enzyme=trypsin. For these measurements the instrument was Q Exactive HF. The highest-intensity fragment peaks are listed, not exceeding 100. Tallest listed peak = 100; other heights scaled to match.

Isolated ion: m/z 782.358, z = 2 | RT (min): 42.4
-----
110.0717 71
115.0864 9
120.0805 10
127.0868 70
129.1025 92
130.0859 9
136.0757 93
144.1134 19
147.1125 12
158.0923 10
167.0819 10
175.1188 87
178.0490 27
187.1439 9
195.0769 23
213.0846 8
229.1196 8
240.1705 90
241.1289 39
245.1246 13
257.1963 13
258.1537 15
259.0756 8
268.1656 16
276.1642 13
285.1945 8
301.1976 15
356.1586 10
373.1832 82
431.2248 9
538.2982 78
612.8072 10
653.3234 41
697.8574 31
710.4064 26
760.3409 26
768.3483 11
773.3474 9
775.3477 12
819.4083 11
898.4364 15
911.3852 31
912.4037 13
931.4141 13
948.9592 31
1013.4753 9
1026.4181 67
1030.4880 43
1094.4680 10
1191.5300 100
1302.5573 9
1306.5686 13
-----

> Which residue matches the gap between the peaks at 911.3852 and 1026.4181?
The residue matching the gap of 115.0329 is aspartate (D), residue mass 115.0269.

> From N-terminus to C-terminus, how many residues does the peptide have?
Its length is 12 residues.

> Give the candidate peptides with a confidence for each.
TRDPYYDDLYSR
How sure: 99%

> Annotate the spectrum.
1191.5300	y9
136.0757	immonium Y
175.1188	y1
373.1832	b3
538.2982	y4
1026.4181	b8
653.3234	y5
241.1289	b2-NH3
911.3852	b7
258.1537	b2
245.1246	y2-NH3
931.4141	y7
1306.5686	y10
768.3483	y6
158.0923	y1-NH3
356.1586	b3-NH3
1094.4680	y8
1302.5573	b10
773.3474	precursor-H2O²⁺
229.1196	int DL
213.0846	int DP

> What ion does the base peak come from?
m/z 1191.5300 = y9; the last 9 residues (PYYDDLYSR), charge 1+.